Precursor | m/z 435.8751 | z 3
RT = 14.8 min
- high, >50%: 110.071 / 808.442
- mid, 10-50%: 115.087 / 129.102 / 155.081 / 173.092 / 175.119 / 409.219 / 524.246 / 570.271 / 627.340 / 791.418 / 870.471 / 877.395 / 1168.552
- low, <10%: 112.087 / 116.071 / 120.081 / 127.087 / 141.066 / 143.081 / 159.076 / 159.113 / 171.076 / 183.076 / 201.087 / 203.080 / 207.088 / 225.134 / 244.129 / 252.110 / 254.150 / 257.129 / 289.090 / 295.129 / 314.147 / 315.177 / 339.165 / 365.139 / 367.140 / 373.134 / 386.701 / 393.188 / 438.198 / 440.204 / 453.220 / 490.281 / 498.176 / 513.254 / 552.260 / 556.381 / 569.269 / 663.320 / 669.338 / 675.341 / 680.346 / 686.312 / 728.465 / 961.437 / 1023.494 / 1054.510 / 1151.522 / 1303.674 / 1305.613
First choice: HNMDKRDSFR (near certain)
Calculated mass: 1304.6044 Da | Intensity explained: 50% | Bond coverage: 7 of 9 | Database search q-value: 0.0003
What each peak is: imm. H (110.071), imm. R-NH3 (112.087), imm. F (120.081), y1 (175.119), int DK (244.129), b2 (252.110), b3-H2O (365.139), y3 (409.219), b4 (498.176), y4 (524.246), y5-NH3 (663.320), y5 (680.346), y6-NH3 (791.418), y6 (808.442), y8 (1054.510), y9-NH3 (1151.522), y9 (1168.552), prec (1305.613)

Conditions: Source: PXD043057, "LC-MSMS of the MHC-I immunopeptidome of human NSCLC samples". Sample origin: Homo sapiens. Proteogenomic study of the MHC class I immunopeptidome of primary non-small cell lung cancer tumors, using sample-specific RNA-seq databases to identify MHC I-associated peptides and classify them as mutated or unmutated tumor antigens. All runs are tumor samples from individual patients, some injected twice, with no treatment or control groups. Experimental condition: material: lung tumor tissue; clinical group: non-small cell lung carcinoma; extract: MHC class I immunoprecipitation (W6/32), eluted peptides. No protease step here; the peptides were measured undigested. Run on orbitrap.